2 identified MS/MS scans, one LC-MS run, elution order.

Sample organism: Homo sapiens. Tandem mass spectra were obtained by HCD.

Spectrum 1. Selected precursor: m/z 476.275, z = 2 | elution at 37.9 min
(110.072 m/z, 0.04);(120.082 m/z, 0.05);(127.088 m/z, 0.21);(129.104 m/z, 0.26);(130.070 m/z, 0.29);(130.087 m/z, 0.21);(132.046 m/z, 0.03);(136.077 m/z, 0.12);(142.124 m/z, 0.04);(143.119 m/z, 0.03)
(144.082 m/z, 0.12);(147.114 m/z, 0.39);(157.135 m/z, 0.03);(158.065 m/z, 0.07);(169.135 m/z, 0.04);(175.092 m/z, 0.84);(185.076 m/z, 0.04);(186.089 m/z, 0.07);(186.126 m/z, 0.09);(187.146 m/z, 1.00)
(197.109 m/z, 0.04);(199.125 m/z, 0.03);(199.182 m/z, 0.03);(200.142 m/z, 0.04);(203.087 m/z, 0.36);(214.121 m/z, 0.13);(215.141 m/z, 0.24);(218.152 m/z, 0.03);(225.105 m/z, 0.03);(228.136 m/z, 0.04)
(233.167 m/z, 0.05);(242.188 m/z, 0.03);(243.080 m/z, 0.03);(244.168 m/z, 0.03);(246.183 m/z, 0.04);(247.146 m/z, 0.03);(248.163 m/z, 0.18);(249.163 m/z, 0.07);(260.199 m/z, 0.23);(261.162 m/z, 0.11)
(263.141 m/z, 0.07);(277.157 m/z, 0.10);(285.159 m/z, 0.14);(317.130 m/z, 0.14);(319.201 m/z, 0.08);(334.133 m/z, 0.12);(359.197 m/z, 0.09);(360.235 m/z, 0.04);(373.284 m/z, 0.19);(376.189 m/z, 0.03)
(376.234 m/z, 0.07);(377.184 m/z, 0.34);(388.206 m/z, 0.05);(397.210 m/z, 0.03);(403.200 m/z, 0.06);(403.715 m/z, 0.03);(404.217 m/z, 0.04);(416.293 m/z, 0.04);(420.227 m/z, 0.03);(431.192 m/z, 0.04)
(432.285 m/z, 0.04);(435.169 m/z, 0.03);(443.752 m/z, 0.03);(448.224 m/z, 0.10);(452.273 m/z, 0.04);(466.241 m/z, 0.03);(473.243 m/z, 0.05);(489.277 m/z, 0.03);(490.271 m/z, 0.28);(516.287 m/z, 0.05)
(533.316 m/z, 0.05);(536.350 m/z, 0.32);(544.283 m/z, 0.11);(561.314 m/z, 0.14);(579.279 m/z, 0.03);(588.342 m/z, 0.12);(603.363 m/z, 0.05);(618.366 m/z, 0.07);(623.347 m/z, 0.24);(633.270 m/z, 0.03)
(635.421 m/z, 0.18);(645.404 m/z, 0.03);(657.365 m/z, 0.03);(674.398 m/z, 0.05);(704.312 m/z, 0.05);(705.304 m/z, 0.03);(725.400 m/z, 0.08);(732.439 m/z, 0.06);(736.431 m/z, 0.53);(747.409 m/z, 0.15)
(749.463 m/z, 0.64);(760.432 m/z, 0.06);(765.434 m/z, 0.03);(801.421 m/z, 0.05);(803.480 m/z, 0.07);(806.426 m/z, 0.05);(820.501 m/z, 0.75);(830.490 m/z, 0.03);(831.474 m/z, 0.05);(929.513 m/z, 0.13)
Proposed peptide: MANVYLIK - 0.99
Species: Homo sapiens
Measured neutral mass: 950.535 Da
Residues whose order the peaks leave open: none
Identified fragments: y1 at 147.114, y2 at 260.199, y3 at 373.284, y4 at 536.350, y5 at 635.421, y6 at 749.463, y7 at 820.501, b2 at 203.087, b3 at 317.130, y1-H2O at 129.104, y1-NH3 at 130.087, y2-H2O at 242.188, y6-NH3 at 732.439, y7-NH3 at 803.480, b2-H2O at 185.076, a2 at 175.092, internal ANV at 285.159, internal NVY at 377.184, internal ANVY at 448.224, internal NVYL at 490.271, immonium Y at 136.077

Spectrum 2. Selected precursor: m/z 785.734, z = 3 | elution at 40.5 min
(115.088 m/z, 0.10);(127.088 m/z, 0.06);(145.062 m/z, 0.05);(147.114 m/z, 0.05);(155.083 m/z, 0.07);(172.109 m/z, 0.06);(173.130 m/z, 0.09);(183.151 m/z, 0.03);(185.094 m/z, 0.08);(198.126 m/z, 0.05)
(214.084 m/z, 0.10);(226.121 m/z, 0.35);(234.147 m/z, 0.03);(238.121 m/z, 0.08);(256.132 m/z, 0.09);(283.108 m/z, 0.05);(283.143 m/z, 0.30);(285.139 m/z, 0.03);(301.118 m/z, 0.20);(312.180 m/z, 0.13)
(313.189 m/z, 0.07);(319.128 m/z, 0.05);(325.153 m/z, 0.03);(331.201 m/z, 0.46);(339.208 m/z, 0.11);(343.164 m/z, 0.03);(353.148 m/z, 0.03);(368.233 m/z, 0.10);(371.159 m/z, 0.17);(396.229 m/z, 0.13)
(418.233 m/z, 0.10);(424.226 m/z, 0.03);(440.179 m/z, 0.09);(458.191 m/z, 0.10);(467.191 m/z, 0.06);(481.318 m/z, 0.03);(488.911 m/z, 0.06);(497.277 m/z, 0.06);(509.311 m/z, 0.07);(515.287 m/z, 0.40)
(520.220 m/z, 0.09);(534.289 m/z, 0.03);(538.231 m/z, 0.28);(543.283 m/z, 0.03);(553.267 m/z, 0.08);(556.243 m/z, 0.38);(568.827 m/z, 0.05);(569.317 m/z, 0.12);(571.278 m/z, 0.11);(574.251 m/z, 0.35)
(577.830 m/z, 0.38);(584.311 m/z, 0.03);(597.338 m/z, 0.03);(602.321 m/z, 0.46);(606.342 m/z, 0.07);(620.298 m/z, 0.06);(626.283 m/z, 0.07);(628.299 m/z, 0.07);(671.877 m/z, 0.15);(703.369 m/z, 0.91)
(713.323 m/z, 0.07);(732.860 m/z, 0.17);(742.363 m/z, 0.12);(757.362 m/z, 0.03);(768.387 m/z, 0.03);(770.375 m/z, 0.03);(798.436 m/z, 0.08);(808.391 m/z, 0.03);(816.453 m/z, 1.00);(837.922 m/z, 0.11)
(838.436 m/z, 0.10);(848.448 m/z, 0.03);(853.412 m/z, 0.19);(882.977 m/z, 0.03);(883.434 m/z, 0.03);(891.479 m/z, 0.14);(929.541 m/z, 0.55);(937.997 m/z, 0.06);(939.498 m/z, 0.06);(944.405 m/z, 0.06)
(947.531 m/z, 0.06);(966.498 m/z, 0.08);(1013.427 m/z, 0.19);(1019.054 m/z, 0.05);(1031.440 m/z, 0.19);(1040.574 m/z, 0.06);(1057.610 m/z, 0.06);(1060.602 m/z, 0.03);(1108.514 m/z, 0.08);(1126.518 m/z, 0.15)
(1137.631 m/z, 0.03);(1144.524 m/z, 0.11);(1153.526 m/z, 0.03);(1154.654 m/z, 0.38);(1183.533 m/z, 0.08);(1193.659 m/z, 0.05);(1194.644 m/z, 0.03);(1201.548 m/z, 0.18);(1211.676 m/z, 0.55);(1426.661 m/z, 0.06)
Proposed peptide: SGSSPSAPASDSIGPQILTSPSPSK - 0.99
Species: Homo sapiens
Measured neutral mass: 2354.180 Da
Residues whose order the peaks leave open: S1-G2, P5-A7, P8-D11
Identified fragments: y1 at 147.114, y2 at 234.147, y3 at 331.201, y4 at 418.233, y5 at 515.287, y6 at 602.321, y7 at 703.369, y8 at 816.453, y9 at 929.541, y10 at 1057.610, y11 at 1154.654, y11^2 at 577.830, y12 at 1211.676, y12^2 at 606.342, y18^2 at 891.479, b2 at 145.062, b4 at 319.128, b7 at 574.251, b11 at 944.405, b12 at 1031.440, b13 at 1144.524, b14 at 1201.548, b16 at 1426.661, y3-H2O at 313.189, y5-H2O at 497.277, y6-H2O at 584.311, y10-NH3 at 1040.574, y11-NH3 at 1137.631, y11-H2O^2 at 568.827, y11-NH3^2 at 569.317, y12-H2O at 1193.659, y12-NH3 at 1194.644, y12-H2O^2 at 597.338, b3-H2O at 214.084, b4-H2O at 301.118, b7-H2O at 556.243, b12-H2O at 1013.427, b13-H2O at 1126.518, b14-H2O at 1183.533, internal GP-CO at 127.088, internal GP at 155.083, internal SP at 185.094, internal PQ-CO at 198.126, internal PQ at 226.121, internal PSA-H2O at 238.121, internal PSA at 256.132, internal GPQ at 283.143, internal PQI at 339.208, internal SPSA at 343.164, internal PASD at 371.159, internal IGPQ at 396.229, internal PSAPA at 424.226, internal PASDS at 458.191, internal PASDSI at 571.278